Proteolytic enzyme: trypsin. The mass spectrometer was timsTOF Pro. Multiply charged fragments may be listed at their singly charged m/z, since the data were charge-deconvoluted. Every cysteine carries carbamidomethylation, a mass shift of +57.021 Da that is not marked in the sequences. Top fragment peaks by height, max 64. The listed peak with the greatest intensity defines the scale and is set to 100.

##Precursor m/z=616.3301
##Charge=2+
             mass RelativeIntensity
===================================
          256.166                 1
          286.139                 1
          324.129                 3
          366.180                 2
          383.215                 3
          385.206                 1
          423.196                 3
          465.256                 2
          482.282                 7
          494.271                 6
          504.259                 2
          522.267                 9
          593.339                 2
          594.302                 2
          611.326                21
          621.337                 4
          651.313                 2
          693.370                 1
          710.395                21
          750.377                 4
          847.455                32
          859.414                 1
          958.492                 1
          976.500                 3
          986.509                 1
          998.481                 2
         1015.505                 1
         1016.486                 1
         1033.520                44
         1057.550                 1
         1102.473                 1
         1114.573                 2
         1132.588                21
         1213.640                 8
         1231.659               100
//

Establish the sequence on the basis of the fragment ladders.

Since the precursor at m/z 616.3301 has charge 2+, its neutral mass is 1230.646 Da.

The y series is read from the C-terminus and starts from water plus a proton (19.018):
y(n) 383.215: +364.197 = a gap (residues unknown)
y(n) 482.282: +99.067 = V
y(n) 611.326: +129.044 = E
y(n) 710.395: +99.069 = V
y(n) 847.455: +137.060 = H
y(n) 976.500: +129.045 = E
y(n) 1033.520: +57.020 = G
y(n) 1132.588: +99.068 = V
End of the y ladder to MH+: 99.06 = V

b-ion series, N-terminus onward, starting at 1.007 (a proton):
b(n) 256.166: +255.159 = a gap that could be R + V
b(n) 385.206: +129.040 = E
b(n) 522.267: +137.061 = H
b(n) 621.337: +99.070 = V
b(n) 750.377: +129.040 = E
b(n) 986.509: +236.132 = a gap that could be H + V
b(n) 1057.550: +71.041 = A
Delta mass, final b ion to full peptide (MH+ minus water): 156.09 = R

Joining the ladders at b 986.509 and y 383.215: 137.06 = H

For the matched peptide, VVGEHVEVHAR, the calculated mass is 1230.647 Da.

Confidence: 99%
Explained peaks: {"b3": 256.166, "internal-VGE": 286.139, "internal-GEH": 324.129, "internal-EHV": 366.180, "y3": 383.215, "b4": 385.206, "internal-VGEH": 423.196, "y4-NH3": 465.256, "y4": 482.282, "a5": 494.271, "b5-H2O": 504.259, "b5": 522.267, "a6": 593.339, "y5-NH3": 594.302, "y5": 611.326, "b6": 621.337, "y6-NH3": 693.370, "y6": 710.395, "b7": 750.377, "y7": 847.455, "y8-H2O": 958.492, "y8": 976.500, "b9": 986.509, "y9-H2O": 1015.505, "y9-NH3": 1016.486, "y9": 1033.520, "b10": 1057.550, "y10-H2O": 1114.573, "y10": 1132.588, "prec": 1231.659}